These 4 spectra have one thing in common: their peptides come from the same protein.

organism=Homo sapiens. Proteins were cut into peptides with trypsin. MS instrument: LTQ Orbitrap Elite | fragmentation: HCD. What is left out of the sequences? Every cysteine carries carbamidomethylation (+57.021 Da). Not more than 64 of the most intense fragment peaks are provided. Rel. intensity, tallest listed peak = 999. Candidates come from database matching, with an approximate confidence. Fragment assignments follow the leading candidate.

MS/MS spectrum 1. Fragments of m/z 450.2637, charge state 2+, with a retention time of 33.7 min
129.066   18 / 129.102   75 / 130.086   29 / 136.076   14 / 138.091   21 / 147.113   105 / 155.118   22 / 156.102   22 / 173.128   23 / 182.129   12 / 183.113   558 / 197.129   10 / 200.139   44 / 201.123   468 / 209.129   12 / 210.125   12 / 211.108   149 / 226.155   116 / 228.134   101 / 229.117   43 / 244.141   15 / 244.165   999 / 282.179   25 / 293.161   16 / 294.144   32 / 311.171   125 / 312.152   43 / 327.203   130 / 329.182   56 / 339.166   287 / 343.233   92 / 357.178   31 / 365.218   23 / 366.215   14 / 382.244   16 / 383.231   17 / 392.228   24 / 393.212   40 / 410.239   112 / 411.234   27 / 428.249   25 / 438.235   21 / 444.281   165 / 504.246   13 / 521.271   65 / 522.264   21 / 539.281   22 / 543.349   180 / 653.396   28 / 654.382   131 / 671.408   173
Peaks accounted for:
147.11 → y1 +K
244.17 → y2 +P
343.23 → y3 +V
444.28 → y4 +T
543.35 → y5 +V
671.41 → y6 +Q
229.12 → b2 +EV
357.18 → b3 +Q
129.10 → y1-H2O
130.09 → y1-NH3
226.16 → y2-H2O
653.40 → y6-H2O
654.38 → y6-NH3
327.20 → y6-H2O 2+
211.11 → b2-H2O
339.17 → b3-H2O
438.24 → b4-H2O
539.28 → b5-H2O
201.12 → a2
329.18 → a3
197.13 → internal VP
200.14 → internal VQ-CO
228.13 → internal VQ
428.25 → internal VQVT
Interpretation: EVQVTVPK
Chance of being right: 0.99

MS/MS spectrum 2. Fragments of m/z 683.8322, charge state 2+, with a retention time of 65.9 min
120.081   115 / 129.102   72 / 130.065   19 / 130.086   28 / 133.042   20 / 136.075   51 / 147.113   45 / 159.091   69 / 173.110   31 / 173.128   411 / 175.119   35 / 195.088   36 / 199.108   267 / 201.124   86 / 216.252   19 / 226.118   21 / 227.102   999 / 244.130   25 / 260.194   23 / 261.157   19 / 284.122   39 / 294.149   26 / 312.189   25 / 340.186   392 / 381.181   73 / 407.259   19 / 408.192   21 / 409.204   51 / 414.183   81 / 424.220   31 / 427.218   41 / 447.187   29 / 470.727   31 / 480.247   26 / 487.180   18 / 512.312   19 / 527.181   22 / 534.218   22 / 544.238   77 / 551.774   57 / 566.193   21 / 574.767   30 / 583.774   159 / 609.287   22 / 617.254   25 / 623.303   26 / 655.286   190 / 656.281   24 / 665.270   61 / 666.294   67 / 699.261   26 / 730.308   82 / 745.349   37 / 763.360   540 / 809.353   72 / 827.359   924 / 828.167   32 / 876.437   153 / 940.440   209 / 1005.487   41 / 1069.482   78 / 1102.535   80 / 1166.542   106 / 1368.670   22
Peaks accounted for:
147.11 → y1 +K
294.15 → y2 +M[+15.9949]
381.18 → y3 +S
544.24 → y4 +Y
730.31 → y6 +GE
827.36 → y7 +P
414.18 → y7 2+
940.44 → y8 +L
470.73 → y8 2+
1069.48 → y9 +E
1166.54 → y10 +P
583.77 → y10 2+
201.12 → b2 +SL
427.22 → b4 +PE
129.10 → y1-H2O
130.09 → y1-NH3
480.25 → y4-CH4SO
609.29 → y5-CH4SO
763.36 → y7-CH4SO
809.35 → y7-H2O
1005.49 → y9-CH4SO
1102.54 → y10-CH4SO
551.77 → y10-CH4SO 2+
574.77 → y10-H2O 2+
409.20 → b4-H2O
173.13 → a2
199.11 → internal PE-CO
227.10 → internal PE
284.12 → internal PGE
340.19 → internal LPE
447.19 → internal PGEY
527.18 → internal EYSM[+15.9949]
534.22 → internal PGEYS
623.30 → internal PELPGE
136.08 → Y immonium
Interpretation: SLPELPGEYSM[+15.9949]K
Chance of being right: 0.99

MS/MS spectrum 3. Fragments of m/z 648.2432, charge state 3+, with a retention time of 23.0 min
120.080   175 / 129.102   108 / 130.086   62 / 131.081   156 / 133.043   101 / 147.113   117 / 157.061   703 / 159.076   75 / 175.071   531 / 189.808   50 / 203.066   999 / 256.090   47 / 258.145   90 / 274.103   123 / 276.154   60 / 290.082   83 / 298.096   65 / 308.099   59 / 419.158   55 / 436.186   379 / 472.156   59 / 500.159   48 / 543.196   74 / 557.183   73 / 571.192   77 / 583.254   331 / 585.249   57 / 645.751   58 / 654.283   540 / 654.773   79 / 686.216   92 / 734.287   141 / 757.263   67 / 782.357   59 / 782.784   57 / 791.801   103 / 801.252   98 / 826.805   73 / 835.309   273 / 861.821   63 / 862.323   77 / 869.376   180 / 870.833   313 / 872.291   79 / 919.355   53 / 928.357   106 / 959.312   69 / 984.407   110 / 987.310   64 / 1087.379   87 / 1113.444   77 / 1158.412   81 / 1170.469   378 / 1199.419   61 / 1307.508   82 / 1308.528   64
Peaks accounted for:
147.11 → y1 +K
276.15 → y2 +E
436.19 → y3 +C
583.25 → y4 +F
654.28 → y5 +A
782.36 → y6 +Q
869.38 → y7 +S
984.41 → y8 +D
1113.44 → y9 +E
1170.47 → y10 +G
1307.51 → y11 +H
734.29 → y12 2+ +C
791.80 → y13 2+ +D
835.31 → y14 2+ +S
870.83 → y15 2+ +A
928.36 → y16 2+ +D
203.07 → b2 +SD
274.10 → b3 +A
959.31 → b9
129.10 → y1-H2O
130.09 → y1-NH3
258.15 → y2-H2O
419.16 → y3-NH3
645.75 → y11-NH3 2+
782.78 → y13-H2O 2+
826.81 → y14-NH3 2+
861.82 → y15-H2O 2+
862.32 → y15-NH3 2+
919.36 → y16-H2O 2+
256.09 → b3-H2O
175.07 → a2
131.08 → internal AS-CO
159.08 → internal AS
290.08 → internal CE
298.10 → internal CH
500.16 → internal SDCH
120.08 → F immonium
133.04 → C(cam) immonium
Interpretation: SDASDCHGEDSQAFCEK
Chance of being right: 0.99

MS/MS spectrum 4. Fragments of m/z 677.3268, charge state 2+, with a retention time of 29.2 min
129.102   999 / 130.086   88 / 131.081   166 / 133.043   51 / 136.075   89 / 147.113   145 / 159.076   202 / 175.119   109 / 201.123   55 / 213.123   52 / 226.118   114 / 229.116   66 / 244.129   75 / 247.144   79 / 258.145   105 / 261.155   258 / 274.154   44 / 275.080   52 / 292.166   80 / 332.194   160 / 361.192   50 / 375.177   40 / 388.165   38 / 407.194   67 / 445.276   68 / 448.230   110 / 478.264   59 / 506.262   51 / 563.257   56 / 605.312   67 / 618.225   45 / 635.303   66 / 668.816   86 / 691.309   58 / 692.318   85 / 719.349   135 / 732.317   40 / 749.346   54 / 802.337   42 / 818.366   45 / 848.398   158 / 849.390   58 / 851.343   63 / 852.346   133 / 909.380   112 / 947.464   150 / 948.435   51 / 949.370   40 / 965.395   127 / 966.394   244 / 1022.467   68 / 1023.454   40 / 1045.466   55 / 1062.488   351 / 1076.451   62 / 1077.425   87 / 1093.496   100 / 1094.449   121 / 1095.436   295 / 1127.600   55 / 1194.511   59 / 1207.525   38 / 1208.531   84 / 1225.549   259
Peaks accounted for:
147.11 → y1 +K
261.16 → y2 +N
332.19 → y3 +A
445.28 → y4 +L
605.31 → y5 +C
719.35 → y6 +N
848.40 → y7 +E
947.46 → y8 +V
1062.49 → y9 +D
1225.55 → y10 +Y
292.17 → b2 +KY
407.19 → b3 +D
506.26 → b4 +V
635.30 → b5 +E
749.35 → b6 +N
375.18 → b6 2+
909.38 → b7 +C
1022.47 → b8 +L
1093.50 → b9 +A
1207.53 → b10 +N
129.10 → y1-H2O
130.09 → y1-NH3
244.13 → y2-NH3
1045.47 → y9-NH3
1208.53 → y10-NH3
274.15 → b2-H2O
732.32 → b6-NH3
478.26 → a4
668.82 → precursor-NH3 2+
275.08 → internal NC
388.17 → internal NCL
133.04 → C(cam) immonium
136.08 → Y immonium
Interpretation: KYDVENCLANK
Chance of being right: 0.99

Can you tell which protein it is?
Alpha-2-macroglobulin (A2M, P01023).

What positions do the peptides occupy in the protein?
EVQVTVPK (230-237), SDASDCHGEDSQAFCEK (273-289), KYDVENCLANK (557-567), SLPELPGEYSMK (1304-1315).

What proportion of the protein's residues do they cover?
Together they cover 48 out of 1474 residues (3%).